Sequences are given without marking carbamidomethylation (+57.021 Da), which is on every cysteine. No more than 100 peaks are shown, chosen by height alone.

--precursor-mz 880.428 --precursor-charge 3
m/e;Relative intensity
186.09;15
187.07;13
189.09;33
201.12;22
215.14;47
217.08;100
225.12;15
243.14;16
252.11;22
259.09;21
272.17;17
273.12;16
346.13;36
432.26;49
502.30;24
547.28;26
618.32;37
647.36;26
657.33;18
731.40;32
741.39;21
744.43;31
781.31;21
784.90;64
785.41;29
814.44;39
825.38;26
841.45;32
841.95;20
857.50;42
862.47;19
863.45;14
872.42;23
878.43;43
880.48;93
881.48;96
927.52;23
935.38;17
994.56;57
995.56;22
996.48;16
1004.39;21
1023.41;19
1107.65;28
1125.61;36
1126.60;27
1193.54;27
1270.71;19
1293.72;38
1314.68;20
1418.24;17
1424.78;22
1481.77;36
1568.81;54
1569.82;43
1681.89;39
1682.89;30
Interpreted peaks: b3 = 252.11, y4 = 432.26, y5 = 547.28, y6 = 618.32, y7 = 731.40, b8 = 781.31, y8-CH4SO = 814.44, b18-H2O^2+ = 872.42, y8 = 878.43, y9-CH4SO = 927.52, b10 = 935.38, b11-H2O = 1004.39
Match: GGHLEDDGPGSLGLDDLLM(ox)LADGTVR
Confidence in the match: good
Molecular formula: C110H179N31O42S; Monoisotopic mass: 2638.2545 Da; Backbone bonds with an ion: 8 of 25; Source protein: hydroxymethylpyrimidine kinase (thiD, Q1LS21); Order taken from the database: G1-H3, L4-G8, P9-G10, S11-L18, G23-R26

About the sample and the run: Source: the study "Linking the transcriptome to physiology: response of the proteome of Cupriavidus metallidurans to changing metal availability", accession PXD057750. Sample source (organism): Cupriavidus metallidurans CH34. Recorded for this sample: medium: Tris-buffered mineral salt medium with sodium gluconate. Proteins were subjected to digestion with trypsin. Fragmentation by HCD; spectra measured on Orbitrap Exploris 480.